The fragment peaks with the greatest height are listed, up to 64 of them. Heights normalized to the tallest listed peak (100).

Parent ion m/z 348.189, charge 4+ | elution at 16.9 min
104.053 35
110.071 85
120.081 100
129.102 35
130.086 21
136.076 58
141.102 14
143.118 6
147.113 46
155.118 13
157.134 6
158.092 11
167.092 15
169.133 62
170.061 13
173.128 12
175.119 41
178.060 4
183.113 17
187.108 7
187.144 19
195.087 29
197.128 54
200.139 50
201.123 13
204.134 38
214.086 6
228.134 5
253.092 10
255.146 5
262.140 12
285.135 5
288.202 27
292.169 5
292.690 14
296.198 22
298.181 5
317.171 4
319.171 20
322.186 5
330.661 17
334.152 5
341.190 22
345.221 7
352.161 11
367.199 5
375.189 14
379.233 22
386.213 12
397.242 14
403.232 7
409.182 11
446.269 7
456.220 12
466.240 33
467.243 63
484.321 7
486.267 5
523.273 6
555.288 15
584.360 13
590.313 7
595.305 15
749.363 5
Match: PVVTIMGHVDHGK (very high)
Modifications: none
Explained intensity: 41%
Bond coverage: 9 of 12
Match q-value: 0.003
Termini: one end was not made by the enzyme
Order not shown by the fragments: P1-V2, I5-M6, G7-H8
Assigned peaks: immonium M = 104.053; immonium H = 110.071; y1-H2O+ = 129.102; y1-NH3+ = 130.086; y1+ = 147.113; a2+ = 169.133; y2-NH3+ = 187.108; b2+ = 197.128; y2+ = 204.134; b3+ = 296.198; y3+ = 341.190; int. HVD = 352.161; y7++ = 375.189; b4-H2O+ = 379.233; b4+ = 397.242; int. GHVD = 409.182; y4+ = 456.220; y5+ = 555.288; y7+ = 749.363

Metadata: The proteins underwent trypsin digestion. Fragmentation mode: HCD.